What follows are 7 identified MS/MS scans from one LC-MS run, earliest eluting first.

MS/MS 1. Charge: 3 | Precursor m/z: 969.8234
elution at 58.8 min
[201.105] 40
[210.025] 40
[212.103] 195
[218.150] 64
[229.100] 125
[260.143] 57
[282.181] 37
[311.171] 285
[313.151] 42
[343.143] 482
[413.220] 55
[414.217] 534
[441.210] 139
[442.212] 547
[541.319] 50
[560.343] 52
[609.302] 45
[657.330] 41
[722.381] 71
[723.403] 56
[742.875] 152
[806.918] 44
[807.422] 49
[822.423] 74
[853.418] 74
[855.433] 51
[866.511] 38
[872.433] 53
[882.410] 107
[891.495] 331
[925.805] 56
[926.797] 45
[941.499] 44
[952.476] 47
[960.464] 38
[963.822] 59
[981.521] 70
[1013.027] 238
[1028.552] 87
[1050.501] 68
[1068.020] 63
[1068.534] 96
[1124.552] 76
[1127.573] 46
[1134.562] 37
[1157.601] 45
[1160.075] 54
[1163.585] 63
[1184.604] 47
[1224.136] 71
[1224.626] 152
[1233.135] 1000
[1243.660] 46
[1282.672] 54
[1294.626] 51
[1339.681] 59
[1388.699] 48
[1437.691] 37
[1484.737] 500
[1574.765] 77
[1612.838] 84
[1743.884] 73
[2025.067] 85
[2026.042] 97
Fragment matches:
y2+ +AK: 218.150
y5+ +TQI: 560.343
y6+ +Y: 723.403
y8+ +PA: 891.495
y9+ +H: 1028.552
y10+ +E: 1157.601
y13+ +PTE: 1484.737
y13++: 742.875
y14+ +K: 1612.838
y14++: 806.918
y15+ +M: 1743.884
y15++: 872.433
y18+ +PAI: 2025.067
y18++: 1013.027
y20++ +TQ: 1127.573
y21++ +N: 1184.604
y22++ +P: 1233.135
y23++ +V: 1282.672
y24++ +N: 1339.681
y25+++ +P: 925.805
b2+ +MP: 229.100
b3+ +N: 343.143
b4+ +V: 442.212
b8+: 882.410
b10+ +PA: 1050.501
b11+ +I: 1163.585
b12+ +M: 1294.626
y19-NH3++: 1068.534
y22-H2O++: 1224.136
y22-NH3++: 1224.626
a2+: 201.105
a4+: 414.217
p-NH3+++: 963.822
int. PN: 212.103
int. MK: 260.143
int. PAI: 282.181
int. PNV: 311.171
int. PNT: 313.151
int. PAIM: 413.220
int. PNTQ: 441.210
int. PAIMK: 541.319
int. PNTQPA: 609.302
y14++ 13C: 807.422
Matches: {"MPNVPNTQPAIMKPTEEHPAYTQIAK via the M+1 peak": "probable"}
Monoisotopic mass: 2905.4466 Da
Taxon: Homo sapiens
Stretches of unproven order: T7-Q8, P9-A10, P14-E16, P19-A20, T22-I24, A25-K26

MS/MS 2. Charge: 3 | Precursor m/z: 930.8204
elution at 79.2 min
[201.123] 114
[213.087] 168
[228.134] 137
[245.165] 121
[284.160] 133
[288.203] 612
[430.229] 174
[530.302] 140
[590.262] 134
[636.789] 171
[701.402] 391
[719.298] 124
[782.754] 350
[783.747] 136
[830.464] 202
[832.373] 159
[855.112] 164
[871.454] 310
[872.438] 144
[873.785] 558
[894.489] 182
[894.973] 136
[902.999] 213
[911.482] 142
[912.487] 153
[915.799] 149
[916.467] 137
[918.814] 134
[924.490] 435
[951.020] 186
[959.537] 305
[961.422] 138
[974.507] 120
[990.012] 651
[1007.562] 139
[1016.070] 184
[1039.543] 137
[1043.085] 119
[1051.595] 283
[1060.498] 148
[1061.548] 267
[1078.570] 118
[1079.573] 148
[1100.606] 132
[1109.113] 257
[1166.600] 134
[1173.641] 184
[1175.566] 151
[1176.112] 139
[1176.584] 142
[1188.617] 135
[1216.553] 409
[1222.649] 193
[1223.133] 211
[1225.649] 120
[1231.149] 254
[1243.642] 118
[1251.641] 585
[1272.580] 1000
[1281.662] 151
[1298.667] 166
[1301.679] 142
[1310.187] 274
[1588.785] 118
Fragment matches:
y2+ +IR: 288.203
y5+ +RQE: 701.402
y15++: 902.999
y16++ +I: 959.537
y17++ +I: 1016.070
y18++ +A: 1051.595
y19++ +D: 1109.113
y20++ +E: 1173.641
y21++ +D: 1231.149
y22++ +T: 1281.662
y23++ +G: 1310.187
y23+++: 873.785
y24+++ +L: 911.482
b3+ +GLG: 228.134
b17++: 894.973
b23++: 1251.641
y15-NH3++: 894.489
y16-NH3++: 951.020
y17-NH3++: 1007.562
y18-NH3++: 1043.085
y19-NH3++: 1100.606
y21-NH3++: 1222.649
y23-NH3++: 1301.679
p-H2O+++: 924.490
Matches: {"GLGTDEDAIISVLAYRNTAQRQEIR via the M+1 peak": "probable"}
Monoisotopic mass: 2788.4468 Da
Taxon: Homo sapiens
Stretches of unproven order: S11-N17, T18-Q20, R21-E23, I24-R25

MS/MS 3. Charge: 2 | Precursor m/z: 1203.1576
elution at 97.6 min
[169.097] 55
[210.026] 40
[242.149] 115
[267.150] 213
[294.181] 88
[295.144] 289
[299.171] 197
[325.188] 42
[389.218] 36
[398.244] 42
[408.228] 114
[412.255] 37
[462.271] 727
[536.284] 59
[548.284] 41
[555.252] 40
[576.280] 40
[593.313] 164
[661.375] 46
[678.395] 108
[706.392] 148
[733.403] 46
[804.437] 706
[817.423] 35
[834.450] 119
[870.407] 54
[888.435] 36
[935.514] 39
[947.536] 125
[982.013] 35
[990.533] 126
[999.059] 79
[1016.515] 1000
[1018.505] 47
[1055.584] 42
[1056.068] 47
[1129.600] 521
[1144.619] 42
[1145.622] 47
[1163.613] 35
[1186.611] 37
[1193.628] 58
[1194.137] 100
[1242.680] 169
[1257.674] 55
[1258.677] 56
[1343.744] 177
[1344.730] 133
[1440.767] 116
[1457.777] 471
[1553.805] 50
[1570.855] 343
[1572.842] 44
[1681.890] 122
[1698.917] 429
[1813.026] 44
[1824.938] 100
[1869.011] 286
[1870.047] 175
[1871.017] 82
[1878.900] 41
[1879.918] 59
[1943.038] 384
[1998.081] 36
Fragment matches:
y2+ +FK: 294.181
y4+ +PA: 462.271
y6+ +RD: 733.403
y7+ +A: 804.437
y9+ +PD: 1016.515
y10+ +L: 1129.600
y11+ +I: 1242.680
y12+ +T: 1343.744
y13+ +N: 1457.777
y14+ +L: 1570.855
y15+ +Q: 1698.917
y17+ +GI: 1869.011
y19++ +LQ: 1055.584
b2+ +FF: 295.144
b3+ +L: 408.228
b4+ +Q: 536.284
b5+ +G: 593.313
b6+ +I: 706.392
b7+ +Q: 834.450
b8+ +L: 947.536
b17+: 1943.038
b19++ +PA: 1056.068
y15-NH3+: 1681.890
y18-NH3++: 990.533
b5-NH3+: 576.280
b7-NH3+: 817.423
b10-H2O+: 1144.619
b11-NH3+: 1258.677
a2+: 267.150
a6+: 678.395
p-NH3++: 1194.137
int. PA: 169.097
int. LQ: 242.149
int. LQG: 299.171
int. FLQ: 389.218
int. LQGI: 412.255
int. PDARD: 555.252
b10-H2O+ 13C: 1145.622
Matches: {"FFLQGIQLNTILPDARDPAFK via the M+1 peak": "probable"}
Monoisotopic mass: 2403.2951 Da
Taxon: Homo sapiens
Stretches of unproven order: P13-D14, R16-D17, P18-A19, F20-K21

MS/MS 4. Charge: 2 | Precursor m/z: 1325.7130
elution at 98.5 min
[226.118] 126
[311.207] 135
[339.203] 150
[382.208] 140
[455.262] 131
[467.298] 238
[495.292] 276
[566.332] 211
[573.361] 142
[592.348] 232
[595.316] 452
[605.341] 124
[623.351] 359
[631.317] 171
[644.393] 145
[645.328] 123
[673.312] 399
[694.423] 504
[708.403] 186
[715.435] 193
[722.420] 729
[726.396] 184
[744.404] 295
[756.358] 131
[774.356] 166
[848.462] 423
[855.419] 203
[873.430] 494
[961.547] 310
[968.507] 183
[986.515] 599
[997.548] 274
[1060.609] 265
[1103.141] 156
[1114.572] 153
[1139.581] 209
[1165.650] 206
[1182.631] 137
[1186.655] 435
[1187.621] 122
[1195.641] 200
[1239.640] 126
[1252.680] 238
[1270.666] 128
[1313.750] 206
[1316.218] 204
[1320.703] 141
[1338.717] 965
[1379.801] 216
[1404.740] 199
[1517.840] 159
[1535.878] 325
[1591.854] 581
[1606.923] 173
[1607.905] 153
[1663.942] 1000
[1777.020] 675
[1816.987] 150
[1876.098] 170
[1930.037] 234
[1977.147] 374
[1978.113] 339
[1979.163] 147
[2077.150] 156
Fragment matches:
y5+: 573.361
y6+ +A: 644.393
y7+ +A: 715.435
y11+: 1165.650
y13+ +TL: 1379.801
y15+ +GV: 1535.878
y16+ +A: 1606.923
y17+ +G: 1663.942
y18+ +I: 1777.020
y19+ +V: 1876.098
y20+ +T: 1977.147
b6+: 673.312
b7+ +T: 774.356
b8+ +V: 873.430
b9+ +I: 986.515
b11+ +GA: 1114.572
b13+ +GV: 1270.666
b24++: 1195.641
y15-H2O+: 1517.840
b7-H2O+: 756.358
b8-H2O+: 855.419
b9-H2O+: 968.507
p-H2O++: 1316.218
Matches: {"SKDDQVTVIGAGVTLHEALAAAELLK via the M+1 peak": "probable"}
Monoisotopic mass: 2648.4385 Da
Taxon: Homo sapiens
Stretches of unproven order: S1-V6, G12-V13, T14-L15, H16-L19, A22-L24, L25-K26

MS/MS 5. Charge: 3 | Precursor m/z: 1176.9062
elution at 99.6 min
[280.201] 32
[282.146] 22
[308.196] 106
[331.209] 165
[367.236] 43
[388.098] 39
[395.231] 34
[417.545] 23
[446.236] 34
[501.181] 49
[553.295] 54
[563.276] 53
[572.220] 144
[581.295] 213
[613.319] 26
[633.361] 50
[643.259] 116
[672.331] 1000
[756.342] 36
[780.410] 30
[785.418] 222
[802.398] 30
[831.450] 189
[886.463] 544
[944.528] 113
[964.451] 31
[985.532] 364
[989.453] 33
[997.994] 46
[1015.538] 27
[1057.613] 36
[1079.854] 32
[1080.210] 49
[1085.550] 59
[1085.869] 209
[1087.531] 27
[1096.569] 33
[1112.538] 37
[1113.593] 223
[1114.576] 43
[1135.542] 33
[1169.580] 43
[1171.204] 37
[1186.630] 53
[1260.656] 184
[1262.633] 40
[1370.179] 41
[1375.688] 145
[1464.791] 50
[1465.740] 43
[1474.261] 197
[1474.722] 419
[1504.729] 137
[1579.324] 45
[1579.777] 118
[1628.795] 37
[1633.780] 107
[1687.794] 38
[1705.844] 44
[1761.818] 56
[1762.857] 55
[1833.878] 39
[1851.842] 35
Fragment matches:
y3+ +VGR: 331.209
y4+ +D: 446.236
y6+ +PE: 672.331
y7+ +L: 785.418
y8+ +T: 886.463
y9+ +V: 985.532
y10+ +Q: 1113.593
y11+ +F: 1260.656
y12+ +D: 1375.688
y13+ +E: 1504.729
y14+ +E: 1633.780
y16+ +GA: 1761.818
y27++: 1474.722
y29++ +PL: 1579.777
y30+++ +P: 1085.869
b6+: 581.295
y10-NH3+: 1096.569
y15-NH3+: 1687.794
b6-H2O+: 563.276
a6+: 553.295
int. SPP: 282.146
int. PPL: 308.196
int. SPPL: 395.231
int. PPLPLD: 633.361
Matches: {"GESPPLPLDN(+0.98)LGKEFTAGAEEDFQVTLPEDVGR": "probable"}
Monoisotopic mass: 3527.6944 Da
Taxon: Homo sapiens
Stretches of unproven order: G1-S3, P5-L6, P7-A17, G18-A19, P28-E29, V31-R33

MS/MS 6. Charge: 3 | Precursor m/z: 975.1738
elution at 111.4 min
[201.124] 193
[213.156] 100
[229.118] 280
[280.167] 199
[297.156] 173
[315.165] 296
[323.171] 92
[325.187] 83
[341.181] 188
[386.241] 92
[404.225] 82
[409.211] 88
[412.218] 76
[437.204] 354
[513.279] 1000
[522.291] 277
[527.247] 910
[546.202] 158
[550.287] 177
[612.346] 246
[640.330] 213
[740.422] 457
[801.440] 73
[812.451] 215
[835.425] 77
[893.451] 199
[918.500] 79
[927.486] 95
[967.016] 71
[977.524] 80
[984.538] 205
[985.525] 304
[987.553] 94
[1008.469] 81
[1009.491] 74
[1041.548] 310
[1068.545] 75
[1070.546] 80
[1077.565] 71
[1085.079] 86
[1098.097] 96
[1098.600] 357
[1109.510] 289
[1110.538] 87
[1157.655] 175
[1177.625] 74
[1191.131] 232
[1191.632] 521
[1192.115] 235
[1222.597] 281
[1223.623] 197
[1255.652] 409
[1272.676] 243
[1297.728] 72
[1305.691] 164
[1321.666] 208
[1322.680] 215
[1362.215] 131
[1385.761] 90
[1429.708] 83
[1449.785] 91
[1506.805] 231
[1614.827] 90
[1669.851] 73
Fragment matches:
y7+: 893.451
y8+ +D: 1008.469
y9+ +T: 1109.510
y10+ +L: 1222.597
y11+ +V: 1321.666
y12+ +K: 1449.785
y13+ +G: 1506.805
y14+ +Y: 1669.851
y14++: 835.425
y16++ +AL: 927.486
y18++ +LD: 1041.548
y19++ +L: 1098.097
y20++ +W: 1191.131
y21++ +E: 1255.652
y23++ +NV: 1362.215
b2+ +VT: 201.124
b3+ +N: 315.165
b9+: 1070.546
y16-H2O++: 918.500
b3-H2O+: 297.156
y20++ 13C: 1191.632
y11+ 13C: 1322.680
Matches: {"VTNVEWLLDALYGKVLTDEQYQAVR": "secure"}
Monoisotopic mass: 2922.5127 Da
Taxon: Homo sapiens
Stretches of unproven order: V1-T2, L8-D9, A10-L11, E19-R25

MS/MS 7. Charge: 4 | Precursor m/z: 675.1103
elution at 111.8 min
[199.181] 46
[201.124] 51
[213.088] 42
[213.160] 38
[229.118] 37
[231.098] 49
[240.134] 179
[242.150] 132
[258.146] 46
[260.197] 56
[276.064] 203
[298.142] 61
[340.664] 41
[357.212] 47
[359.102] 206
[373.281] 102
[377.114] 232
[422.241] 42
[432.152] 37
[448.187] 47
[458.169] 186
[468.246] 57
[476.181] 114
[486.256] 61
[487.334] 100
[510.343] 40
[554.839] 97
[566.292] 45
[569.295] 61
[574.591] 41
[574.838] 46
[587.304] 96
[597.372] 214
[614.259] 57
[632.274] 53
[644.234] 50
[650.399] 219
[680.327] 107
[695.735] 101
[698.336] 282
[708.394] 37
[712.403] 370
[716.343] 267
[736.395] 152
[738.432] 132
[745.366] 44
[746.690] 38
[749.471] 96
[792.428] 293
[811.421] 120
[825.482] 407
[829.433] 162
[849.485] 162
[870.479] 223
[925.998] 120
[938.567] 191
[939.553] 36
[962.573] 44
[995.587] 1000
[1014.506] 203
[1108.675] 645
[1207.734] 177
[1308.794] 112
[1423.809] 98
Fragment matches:
y2+ +IK: 260.197
y3+ +L: 373.281
y4+ +H: 510.343
y5+ +S: 597.372
y6+ +D: 712.403
y7+ +L: 825.482
y8+ +L: 938.567
y9+ +G: 995.587
y10+ +L: 1108.675
y10++: 554.839
y11+ +V: 1207.734
y12+ +T: 1308.794
y13+ +D: 1423.809
y14++ +C(+57.02): 792.428
y16++ +GV: 870.479
b2+ +EK: 258.146
b3+ +V: 357.212
b4+ +E: 486.256
b5+ +T: 587.304
b6+ +E: 716.343
b7+ +L: 829.433
b9+ +QG: 1014.506
y17-NH3++: 925.998
b2-H2O+: 240.134
b4-H2O+: 468.246
b5-H2O+: 569.295
b6-H2O+: 698.336
b7-H2O+: 811.421
int. TV: 201.124
int. ET-H2O: 213.088
int. VL: 213.160
int. VE: 229.118
int. ET: 231.098
int. LQ: 242.150
int. C(+57.02)D: 276.064
int. C(+57.02)DT-H2O: 359.102
int. C(+57.02)DT: 377.114
int. GVC(+57.02)D: 432.152
int. VC(+57.02)DT: 476.181
Matches: {"EKVETELQGVC(+57.02)DTVLGLLDSHLIK via the M+1 peak": "probable"}
Monoisotopic mass: 2695.4102 Da
Taxon: Homo sapiens
Stretches of unproven order: E1-K2, I23-K24

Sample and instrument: Sample from Homo sapiens. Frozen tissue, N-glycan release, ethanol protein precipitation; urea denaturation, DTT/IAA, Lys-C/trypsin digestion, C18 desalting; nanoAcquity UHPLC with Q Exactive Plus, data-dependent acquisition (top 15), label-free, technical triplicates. Sample details: material: lung tissue; clinical group: lung adenocarcinoma tumor; method: nanoLC-MS/MS, Q Exactive Plus, data-dependent, label-free. Proteolysis: trypsin. Fragmentation = HCD.